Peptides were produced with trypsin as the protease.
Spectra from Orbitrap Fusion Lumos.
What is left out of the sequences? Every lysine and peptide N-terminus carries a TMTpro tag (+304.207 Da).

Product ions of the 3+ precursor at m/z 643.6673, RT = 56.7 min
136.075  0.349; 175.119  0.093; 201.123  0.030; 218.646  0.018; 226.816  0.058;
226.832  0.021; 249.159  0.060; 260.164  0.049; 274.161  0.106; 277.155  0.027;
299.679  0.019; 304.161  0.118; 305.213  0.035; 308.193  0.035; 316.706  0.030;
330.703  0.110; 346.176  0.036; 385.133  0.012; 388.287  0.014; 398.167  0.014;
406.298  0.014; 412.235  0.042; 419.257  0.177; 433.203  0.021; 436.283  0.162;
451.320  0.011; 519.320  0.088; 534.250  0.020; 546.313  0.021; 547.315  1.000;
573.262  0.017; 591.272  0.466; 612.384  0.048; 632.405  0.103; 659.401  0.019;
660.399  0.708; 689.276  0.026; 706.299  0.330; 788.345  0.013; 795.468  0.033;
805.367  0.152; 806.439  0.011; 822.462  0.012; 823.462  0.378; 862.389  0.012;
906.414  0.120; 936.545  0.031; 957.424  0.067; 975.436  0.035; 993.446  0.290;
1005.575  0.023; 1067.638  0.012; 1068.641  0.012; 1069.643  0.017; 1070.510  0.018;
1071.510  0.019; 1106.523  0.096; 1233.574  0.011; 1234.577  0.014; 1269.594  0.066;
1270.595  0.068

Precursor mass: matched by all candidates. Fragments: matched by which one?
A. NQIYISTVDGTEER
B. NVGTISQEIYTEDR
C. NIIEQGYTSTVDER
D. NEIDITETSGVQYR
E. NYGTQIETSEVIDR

A
Matched b and y fragment ions: 16 for A, 2 for B, 3 for C, 2 for D and 2 for E.

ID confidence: 99%
Peak labels: 175.119 -> y1; 304.161 -> y2; 433.203 -> y3; 534.250 -> y4; 591.272 -> y5; 706.299 -> y6; 805.367 -> y7; 906.414 -> y8; 993.446 -> y9; 1106.523 -> y10; 1269.594 -> y11; 419.257 -> b1; 547.315 -> b2; 660.399 -> b3; 823.462 -> b4; 936.545 -> b5; 573.262 -> y5-H2O; 689.276 -> y6-NH3; 788.345 -> y7-NH3; 975.436 -> y9-H2O; 806.439 -> b4-NH3; 1005.575 -> b6-H2O; 519.320 -> a2; 632.405 -> a3; 795.468 -> a4; 201.123 -> internal-IS; 249.159 -> internal-IY-CO; 277.155 -> internal-IY; 136.075 -> imm(Y); 305.213 -> tag ion; 1270.595 -> y11+i